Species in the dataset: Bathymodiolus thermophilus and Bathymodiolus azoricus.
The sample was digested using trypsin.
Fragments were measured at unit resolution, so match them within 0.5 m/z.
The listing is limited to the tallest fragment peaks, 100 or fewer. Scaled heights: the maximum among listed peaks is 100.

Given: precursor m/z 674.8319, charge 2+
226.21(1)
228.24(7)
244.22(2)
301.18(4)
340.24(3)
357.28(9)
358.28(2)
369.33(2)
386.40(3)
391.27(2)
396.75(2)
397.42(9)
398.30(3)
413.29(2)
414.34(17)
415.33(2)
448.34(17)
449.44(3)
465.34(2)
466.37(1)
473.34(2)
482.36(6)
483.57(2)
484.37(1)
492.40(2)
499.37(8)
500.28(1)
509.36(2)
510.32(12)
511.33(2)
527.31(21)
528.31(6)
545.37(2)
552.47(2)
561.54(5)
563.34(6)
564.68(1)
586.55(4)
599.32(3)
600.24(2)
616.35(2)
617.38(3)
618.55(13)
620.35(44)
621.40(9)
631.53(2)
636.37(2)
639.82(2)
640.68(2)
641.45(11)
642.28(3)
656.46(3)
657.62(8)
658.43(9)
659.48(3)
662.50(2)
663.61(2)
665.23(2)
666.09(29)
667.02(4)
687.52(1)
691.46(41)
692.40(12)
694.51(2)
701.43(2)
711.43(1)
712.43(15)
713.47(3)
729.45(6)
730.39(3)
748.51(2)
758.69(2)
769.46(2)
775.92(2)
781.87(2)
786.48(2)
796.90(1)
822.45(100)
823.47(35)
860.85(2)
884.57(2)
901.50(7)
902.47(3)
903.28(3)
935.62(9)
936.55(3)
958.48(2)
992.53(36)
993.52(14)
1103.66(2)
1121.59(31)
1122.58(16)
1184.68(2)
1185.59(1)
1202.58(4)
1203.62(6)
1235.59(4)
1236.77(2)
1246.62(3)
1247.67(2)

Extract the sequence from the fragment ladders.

The precursor has m/z 674.8319 and charge 2+, which gives a neutral mass of 1347.649 Da.

Reading the y ions from the C-terminus, with water plus a proton (19.018) as the start:
y(n) 448.34: +429.32 = an unresolved gap
y(n) 563.34: +115.00 = D
y(n) 620.35: +57.01 = G
y(n) 691.46: +71.11 = A
y(n) 822.45: +130.99 = M
y(n) 935.62: +113.17 = L/I
y(n) 992.53: +56.91 = G
y(n) 1121.59: +129.06 = E
y(n) 1235.59: +114.00 = N
Gap between the last y ion and the whole peptide (MH+): 113.07 = L/I

b ladder, starting at 1.007 for a proton, read from the N-terminus:
b2 228.24: +227.23 = a mass that would fit A + R, or K/Q + V, or L/I + N
b3 357.28: +129.04 = E
b4 414.34: +57.06 = G
b5 527.31: +112.97 = L/I
b6 658.43: +131.12 = M
b7 729.45: +71.02 = A
b9 901.50: +172.05 = a mass that would fit A + T, or D + G
b10 958.48: +56.98 = G
b12 1202.58: +244.10 = a mass that would fit D + E, or F + P, or L/I + M, or M(+15.99) + P
From the end of the b ladder to the whole peptide (MH+, less water): 128.07 = K/Q

Partial sequence: LNEGLMAGDG<244.10>(K/Q). L is written for L/I.

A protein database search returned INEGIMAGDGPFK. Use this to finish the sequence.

PF accounts for the 244.10 gap (calc. 244.121).
Peptide mass: 1347.649 Da (calculated).

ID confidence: near certain
Peak assignments: y8 = 822.45, y6 = 620.35, y7 = 691.46, y10 = 992.53, y8 13C = 823.47, y11 = 1121.59, p-H2O^2 = 666.09, b5 = 527.31, b4 = 414.34, y4 = 448.34, y11 13C = 1122.58, b7-NH3 = 712.43, y10 13C = 993.52, y12^2 = 618.55, y7 13C = 692.40, b5-NH3 = 510.32, b6-NH3 = 641.45, y9 = 935.62, y6 13C = 621.40, b6 = 658.43, b3 = 357.28, a5 = 499.37, b9 = 901.50, b2 = 228.24, b7 = 729.45, b5 13C = 528.31, y5 = 563.34, y11^2 = 561.54, b12 = 1202.58, y12 = 1235.59, y9 13C = 936.55, b7 13C = 730.39, b6-NH3 13C = 642.28, b6 13C = 659.48, a4 = 386.40, y4 13C = 449.44, b7-NH3 13C = 713.47, b9 13C = 902.47, b3-NH3 = 340.24, b10 = 958.48, b4 13C = 415.33, b5-H2O = 509.36, b5-NH3 13C = 511.33, y11-H2O = 1103.66, b3 13C = 358.28, y12 13C = 1236.77